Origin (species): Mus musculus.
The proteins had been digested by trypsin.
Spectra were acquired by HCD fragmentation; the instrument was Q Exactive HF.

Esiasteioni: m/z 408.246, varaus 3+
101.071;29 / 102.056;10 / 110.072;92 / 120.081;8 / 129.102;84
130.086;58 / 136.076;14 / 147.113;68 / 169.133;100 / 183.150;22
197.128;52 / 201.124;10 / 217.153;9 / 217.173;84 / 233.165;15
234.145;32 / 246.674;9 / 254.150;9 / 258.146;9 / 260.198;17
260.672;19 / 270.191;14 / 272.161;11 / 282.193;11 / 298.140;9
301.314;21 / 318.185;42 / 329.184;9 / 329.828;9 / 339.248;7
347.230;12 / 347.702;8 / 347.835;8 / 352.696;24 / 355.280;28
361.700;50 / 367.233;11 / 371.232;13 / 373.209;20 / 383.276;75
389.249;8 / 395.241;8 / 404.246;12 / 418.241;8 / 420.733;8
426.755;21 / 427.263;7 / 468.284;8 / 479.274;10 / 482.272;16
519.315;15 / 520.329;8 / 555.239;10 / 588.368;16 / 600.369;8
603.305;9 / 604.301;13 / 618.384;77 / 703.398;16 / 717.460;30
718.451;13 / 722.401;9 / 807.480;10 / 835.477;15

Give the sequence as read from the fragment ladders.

The precursor at m/z 408.246, charge 3+, has a neutral mass of 1221.716 Da.

y fragments, read from the C-terminus, starting with one water and one proton (19.018):
y1 147.113: +128.095 = K
y2 260.198: +113.085 = L/I
y 588.368: +328.170 = an open gap
y 703.398: +115.030 = D
How far from the last y ion to MH+? 519.33 = an open gap

b series read N-terminus first; origin at a proton (1.007):
b2 270.191: +269.184 = perhaps L/I + R (order unknown)
b3 383.276: +113.085 = L/I
b4 520.329: +137.053 = H
b6 722.401: +202.072 = perhaps A + M, or C + V, or D + S (order unknown)
b7 835.477: +113.076 = L/I
The last b ion falls 369.24 short of MH+ minus water, which corresponds to an open gap

Given the precursor mass, the b ion at 722.401 and the y ion at 588.368 break bonds that are 87.04 apart: S
Given the precursor mass, the b ion at 835.477 and the y ion at 260.198 break bonds that are 128.06 apart: Q

Reading, N- to C-terminus: (269.184 Da)LHDSLQLK (unresolved stretches are given as masses). L stands for leucine or isoleucine, which have the same mass.

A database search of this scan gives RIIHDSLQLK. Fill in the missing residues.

- RI: calculated 269.185, observed 269.184
Its calculated mass is 1221.719 Da, and the precursor gives 1221.716.

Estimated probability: 0.99
Identified fragments: [(101.071, "imm Q"), (110.072, "imm H"), (129.102, "y1-H2O"), (130.086, "y1-NH3"), (147.113, "y1"), (201.124, "int(SL)"), (260.198, "y2"), (260.672, "b4²⁺"), (270.191, "b2"), (318.185, "b5²⁺"), (329.184, "int(SLQ)"), (352.696, "b6-H2O²⁺"), (355.280, "a3"), (361.700, "b6²⁺"), (371.232, "y3-NH3"), (383.276, "b3"), (418.241, "b7²⁺"), (420.733, "y7²⁺"), (482.272, "b8²⁺"), (520.329, "b4"), (588.368, "y5"), (703.398, "y6"), (722.401, "b6"), (807.480, "a7"), (835.477, "b7")]